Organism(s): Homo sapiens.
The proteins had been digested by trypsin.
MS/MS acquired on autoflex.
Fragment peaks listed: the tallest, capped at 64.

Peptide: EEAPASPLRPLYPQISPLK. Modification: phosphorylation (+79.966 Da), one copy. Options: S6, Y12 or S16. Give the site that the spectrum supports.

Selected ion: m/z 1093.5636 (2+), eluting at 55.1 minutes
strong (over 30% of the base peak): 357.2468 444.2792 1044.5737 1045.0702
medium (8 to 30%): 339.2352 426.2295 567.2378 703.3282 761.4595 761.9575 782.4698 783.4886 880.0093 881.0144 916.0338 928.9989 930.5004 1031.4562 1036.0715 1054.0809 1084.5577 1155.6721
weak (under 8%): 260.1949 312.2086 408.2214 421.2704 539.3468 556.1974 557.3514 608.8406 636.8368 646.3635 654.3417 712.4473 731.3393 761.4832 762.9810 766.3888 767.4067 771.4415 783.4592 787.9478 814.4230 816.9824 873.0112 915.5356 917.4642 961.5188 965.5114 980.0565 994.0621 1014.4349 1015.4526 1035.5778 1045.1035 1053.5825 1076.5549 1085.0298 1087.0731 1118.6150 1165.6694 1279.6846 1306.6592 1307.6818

Supporting ion data: y13++ at 761.4595, b9 at 1031.4562 and y10 at 1155.6721. Fit: S6, not Y12. Localization to S6 is in line with y4 at 444.2792, y13++ at 761.4595 and y7 at 782.4698; localization to S16 is not. So it is S6: EEAPAS[+79.9663]PLRPLYPQISPLK.

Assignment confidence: 0.99
Peak annotations: y2 260.1949, y3 357.2468, y4 444.2792, y7 782.4698, y10 1155.6721, y13++ 761.4595, y16++ 928.9989, b9 1031.4562, y3-H2O 339.2352, y5-H2O 539.3468, y16-H3PO4++ 880.0093, y17-H3PO4++ 915.5356, y18-H3PO4++ 980.0565, b6-H3PO4 567.2378, b9-NH3 1014.4349, b12-H3PO4 1306.6592, b14-H3PO4++ 766.3888, p-H3PO4++ 1044.5737, p-H2O++ 1084.5577, int PQIS 426.2295, y13++ iso1 761.9575, y17-H3PO4++ iso1 916.0338, p-H3PO4++ iso1 1045.0702